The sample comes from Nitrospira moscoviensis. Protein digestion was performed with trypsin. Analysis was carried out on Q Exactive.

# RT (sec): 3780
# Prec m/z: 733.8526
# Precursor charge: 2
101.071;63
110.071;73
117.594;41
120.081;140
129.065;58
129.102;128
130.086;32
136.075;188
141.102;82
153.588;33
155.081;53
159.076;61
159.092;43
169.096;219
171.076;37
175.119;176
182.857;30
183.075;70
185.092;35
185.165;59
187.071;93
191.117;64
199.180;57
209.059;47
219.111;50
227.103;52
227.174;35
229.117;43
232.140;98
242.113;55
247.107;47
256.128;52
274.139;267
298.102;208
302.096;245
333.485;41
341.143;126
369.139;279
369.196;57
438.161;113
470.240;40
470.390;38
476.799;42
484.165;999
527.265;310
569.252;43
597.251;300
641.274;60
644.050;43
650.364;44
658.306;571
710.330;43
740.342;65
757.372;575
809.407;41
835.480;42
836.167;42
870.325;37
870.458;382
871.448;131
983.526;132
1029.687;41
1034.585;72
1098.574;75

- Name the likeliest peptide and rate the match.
    [-17.0265]-QADADLLVMGTHGR [confident]

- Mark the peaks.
  - 101.071: imm Q
- 110.071: imm H
- 155.081: a2
- 159.076: internal GT
- 175.119: y1
- 183.075: b2
- 187.071: internal AD
- 199.180: internal LL-28
- 227.174: internal LL
- 229.117: internal DL
- 232.140: y2
- 298.102: b3
- 302.096: internal DAD
- 341.143: a4
- 369.139: b4
- 369.196: y3
- 470.240: y4
- 484.165: b5
- 527.265: y5
- 569.252: a6
- 597.251: b6
- 641.274: y6-17
- 658.306: y6
- 710.330: b7
- 740.342: y7-17
- 757.372: y7
- 809.407: b8
- 870.458: y8
- 983.526: y9
- 1098.574: y10

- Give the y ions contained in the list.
  y1, y2, y3, y4, y5, y6, y7, y8, y9 and y10.

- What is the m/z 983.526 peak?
  m/z 983.526 is identified as y9, representing the last 9 residues (LLVMGTHGR), charge 1+.

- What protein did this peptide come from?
  Putative Universal stress protein (NITMOv2_3828, A0A0K2GHW2), residues 255 to 268.